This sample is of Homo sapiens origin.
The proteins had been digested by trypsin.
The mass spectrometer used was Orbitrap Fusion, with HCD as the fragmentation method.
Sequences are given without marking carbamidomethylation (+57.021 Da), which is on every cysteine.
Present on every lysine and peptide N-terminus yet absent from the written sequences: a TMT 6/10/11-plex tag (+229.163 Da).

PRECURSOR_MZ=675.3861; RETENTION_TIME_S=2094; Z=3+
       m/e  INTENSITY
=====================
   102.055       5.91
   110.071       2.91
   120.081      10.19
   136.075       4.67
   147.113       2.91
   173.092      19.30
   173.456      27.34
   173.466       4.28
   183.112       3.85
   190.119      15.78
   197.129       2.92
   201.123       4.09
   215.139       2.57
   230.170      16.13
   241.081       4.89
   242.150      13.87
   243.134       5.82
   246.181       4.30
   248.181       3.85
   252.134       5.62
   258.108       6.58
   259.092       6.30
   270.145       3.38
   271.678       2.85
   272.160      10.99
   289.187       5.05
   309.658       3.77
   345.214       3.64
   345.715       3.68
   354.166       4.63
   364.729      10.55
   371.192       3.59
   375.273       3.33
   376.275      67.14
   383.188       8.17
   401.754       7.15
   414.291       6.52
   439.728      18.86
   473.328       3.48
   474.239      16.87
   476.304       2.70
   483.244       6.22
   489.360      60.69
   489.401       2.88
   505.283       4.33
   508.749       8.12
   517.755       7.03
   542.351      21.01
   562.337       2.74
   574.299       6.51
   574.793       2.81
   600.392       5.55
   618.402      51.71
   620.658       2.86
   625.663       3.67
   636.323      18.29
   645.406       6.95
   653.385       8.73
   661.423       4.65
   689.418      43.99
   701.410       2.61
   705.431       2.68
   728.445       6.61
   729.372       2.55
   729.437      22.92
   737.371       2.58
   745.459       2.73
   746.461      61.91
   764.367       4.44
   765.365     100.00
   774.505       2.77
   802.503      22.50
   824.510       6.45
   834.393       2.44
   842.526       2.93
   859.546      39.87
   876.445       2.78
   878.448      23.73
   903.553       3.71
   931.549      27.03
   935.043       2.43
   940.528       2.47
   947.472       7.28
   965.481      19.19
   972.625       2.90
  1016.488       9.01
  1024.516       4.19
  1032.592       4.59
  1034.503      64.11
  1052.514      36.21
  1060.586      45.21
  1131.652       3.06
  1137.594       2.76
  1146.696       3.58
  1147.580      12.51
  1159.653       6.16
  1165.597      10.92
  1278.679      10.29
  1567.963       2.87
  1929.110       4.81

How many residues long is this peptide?
Residues: 14.

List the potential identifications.
TSSMEISSILQELK
Confidence: 0.99
Next best: none in contention

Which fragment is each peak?
m/z 765.365: b5
m/z 376.275: y1
m/z 1034.503: b8-H2O
m/z 746.461: y4
m/z 489.360: y2
m/z 618.402: y3
m/z 859.546: y5
m/z 1052.514: b8
m/z 878.448: b6
m/z 729.437: y4-NH3
m/z 965.481: b7
m/z 636.323: b4
m/z 230.170: tag ion
m/z 242.150: LQ internal
m/z 1147.580: b9-H2O
m/z 1165.597: b9
m/z 364.729: y4-H2O++
m/z 1278.679: b10
m/z 947.472: b7-H2O
m/z 728.445: y4-H2O
m/z 258.108: QE internal
m/z 102.055: imm. E
m/z 243.134: EI internal
m/z 600.392: y3-H2O
m/z 505.283: b3
m/z 1024.516: a8
m/z 201.123: IS internal
m/z 183.112: IS-H2O internal
m/z 371.192: LQE internal
m/z 1146.696: y8
m/z 842.526: y5-NH3
m/z 972.625: y6
m/z 737.371: a5
m/z 215.139: EI-CO internal

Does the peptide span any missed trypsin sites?
Zero missed sites.

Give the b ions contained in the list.
b3, b4, b5, b6, b7, b8, b9 and b10.

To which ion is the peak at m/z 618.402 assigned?
Assignment for m/z 618.402: y3, i.e. the last 3 residues (ELK), charge 1+.